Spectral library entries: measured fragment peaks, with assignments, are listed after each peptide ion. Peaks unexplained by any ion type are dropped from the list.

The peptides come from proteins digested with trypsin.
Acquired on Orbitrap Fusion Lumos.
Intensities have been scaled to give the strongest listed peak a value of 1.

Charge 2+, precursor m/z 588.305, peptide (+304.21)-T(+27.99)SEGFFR
1) 854.420 : 0.652 "b5"
2) 826.426 : 0.387 "a5"
3) 742.350 : 0.119 "y6"
4) 725.322 : 0.046 "y6-NH3"
5) 707.354 : 0.844 "b4"
6) 679.360 : 0.032 "a4"
7) 655.317 : 0.067 "y5"
8) 650.331 : 0.230 "b3"
9) 622.336 : 0.122 "a3"
10) 579.297 : 0.080 "precursor-H2O^2"
11) 526.276 : 1.000 "y4"
12) 521.289 : 0.071 "b2"
13) 509.249 : 0.102 "y4-NH3"
14) 469.253 : 0.041 "y3"
15) 452.229 : 0.082 "y3-NH3"
16) 434.258 : 0.096 "b1"
17) 421.170 : 0.036 "internal-SEGF"
18) 322.187 : 0.095 "y2"
19) 305.215 : 0.066 "whole tag"
20) 305.160 : 0.448 "y2-NH3"
21) 274.102 : 0.046 "internal-SEG"
22) 175.119 : 0.672 "y1"
23) 120.081 : 0.585 "immonium F"
Chance of being right: 0.90

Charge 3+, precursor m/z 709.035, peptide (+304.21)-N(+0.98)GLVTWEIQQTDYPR
1) 1218.673 : 0.423 "b8"
2) 1149.555 : 0.285 "y9"
3) 907.427 : 0.401 "y7"
4) 790.461 : 0.485 "b5"
5) 779.368 : 0.302 "y6"
6) 772.450 : 0.453 "b5-H2O"
7) 689.413 : 0.727 "b4"
8) 651.308 : 0.298 "y5"
9) 590.346 : 0.848 "b3"
10) 562.352 : 0.296 "a3"
11) 550.260 : 0.315 "y4"
12) 435.234 : 0.618 "y3"
13) 420.240 : 0.808 "b1"
14) 305.214 : 0.193 "whole tag"
15) 272.172 : 0.407 "y2"
16) 255.145 : 0.219 "y2-NH3"
17) 159.091 : 1.000 "immonium W"
Chance of being right: 0.99

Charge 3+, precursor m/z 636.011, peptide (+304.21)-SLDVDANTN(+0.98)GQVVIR
1) 1187.605 : 0.032 "y11"
2) 1170.583 : 0.025 "y11-NH3"
3) 1055.548 : 0.056 "y10-NH3"
4) 1019.532 : 0.059 "b7"
5) 1001.533 : 0.109 "y9"
6) 984.512 : 0.098 "y9-NH3"
7) 983.528 : 0.073 "y9-H2O"
8) 905.490 : 0.121 "b6"
9) 887.492 : 0.224 "y8"
10) 877.496 : 0.027 "a6"
11) 834.451 : 0.520 "b5"
12) 786.445 : 0.406 "y7"
13) 769.420 : 0.037 "y7-NH3"
14) 719.424 : 0.163 "b4"
15) 671.419 : 0.400 "y6"
16) 620.356 : 1.000 "b3"
17) 614.398 : 0.078 "y5"
18) 597.370 : 0.031 "y5-NH3"
19) 505.329 : 0.125 "b2"
20) 492.757 : 0.104 "y9-NH3^2"
21) 492.261 : 0.032 "y9-H2O^2"
22) 486.338 : 0.151 "y4"
23) 444.250 : 0.030 "y8^2"
24) 392.246 : 0.179 "b1"
25) 387.269 : 0.176 "y3"
26) 305.215 : 0.173 "whole tag"
27) 288.202 : 0.089 "y2"
28) 271.176 : 0.019 "y2-NH3"
29) 175.118 : 0.148 "y1"
Chance of being right: 0.99

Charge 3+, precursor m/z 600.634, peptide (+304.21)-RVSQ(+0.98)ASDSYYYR
1) 1339.575 : 0.239 "y11"
2) 1299.645 : 0.069 "b9"
3) 1271.660 : 0.050 "a9"
4) 1240.511 : 0.213 "y10"
5) 1222.498 : 0.071 "y10-H2O"
6) 1153.485 : 0.105 "y9"
7) 1136.588 : 0.071 "b8"
8) 1024.435 : 0.364 "y8"
9) 953.403 : 0.344 "y7"
10) 759.433 : 0.202 "b4-NH3"
11) 751.339 : 1.000 "y5"
12) 731.857 : 0.237 "b10^2"
13) 650.327 : 0.467 "b9^2"
14) 641.324 : 0.136 "b9-H2O^2"
15) 568.796 : 0.605 "b8^2"
16) 559.791 : 0.128 "b8-H2O^2"
17) 543.359 : 0.162 "b2-NH3"
18) 525.281 : 0.620 "b7^2"
19) 501.246 : 0.138 "y3"
20) 484.220 : 0.097 "y3-NH3"
21) 388.733 : 0.115 "b4^2"
22) 338.182 : 0.107 "y2"
23) 321.155 : 0.208 "y2-NH3"
24) 305.214 : 0.140 "whole tag"
25) 231.162 : 0.128 "b1^2"
26) 136.076 : 0.786 "immonium Y"
Chance of being right: 0.99